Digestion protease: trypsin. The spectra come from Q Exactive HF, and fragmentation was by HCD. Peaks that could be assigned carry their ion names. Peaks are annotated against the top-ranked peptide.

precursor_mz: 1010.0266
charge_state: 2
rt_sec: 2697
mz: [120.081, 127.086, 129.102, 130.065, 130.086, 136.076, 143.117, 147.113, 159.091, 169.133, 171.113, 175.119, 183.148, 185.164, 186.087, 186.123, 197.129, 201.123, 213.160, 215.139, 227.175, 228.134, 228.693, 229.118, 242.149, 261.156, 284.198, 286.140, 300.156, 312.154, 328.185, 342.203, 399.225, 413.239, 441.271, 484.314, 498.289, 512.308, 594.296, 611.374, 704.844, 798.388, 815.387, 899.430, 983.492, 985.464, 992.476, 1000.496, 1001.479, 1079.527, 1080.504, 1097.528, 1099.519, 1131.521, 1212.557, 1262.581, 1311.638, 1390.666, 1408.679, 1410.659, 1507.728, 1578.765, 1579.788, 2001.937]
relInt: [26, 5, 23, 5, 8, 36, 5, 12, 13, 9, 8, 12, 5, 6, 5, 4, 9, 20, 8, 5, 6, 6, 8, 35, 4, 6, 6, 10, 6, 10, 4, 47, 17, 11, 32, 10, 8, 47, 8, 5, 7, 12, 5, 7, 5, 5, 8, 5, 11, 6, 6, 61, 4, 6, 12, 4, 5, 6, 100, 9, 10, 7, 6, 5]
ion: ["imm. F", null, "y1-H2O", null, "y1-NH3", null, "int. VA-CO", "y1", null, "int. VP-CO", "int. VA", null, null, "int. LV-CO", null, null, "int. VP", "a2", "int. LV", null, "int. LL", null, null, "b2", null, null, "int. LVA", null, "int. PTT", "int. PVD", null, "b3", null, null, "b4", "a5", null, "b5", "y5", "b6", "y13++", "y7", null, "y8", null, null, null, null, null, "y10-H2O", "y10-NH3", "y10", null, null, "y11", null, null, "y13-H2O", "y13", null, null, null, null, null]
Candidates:
1. DLLVAVPVDPTTGFSTQMK: high
Calculated monoisotopic mass: 2018.0394 Da; Precursor error: -0.4 ppm; Bond coverage: 11 of 18; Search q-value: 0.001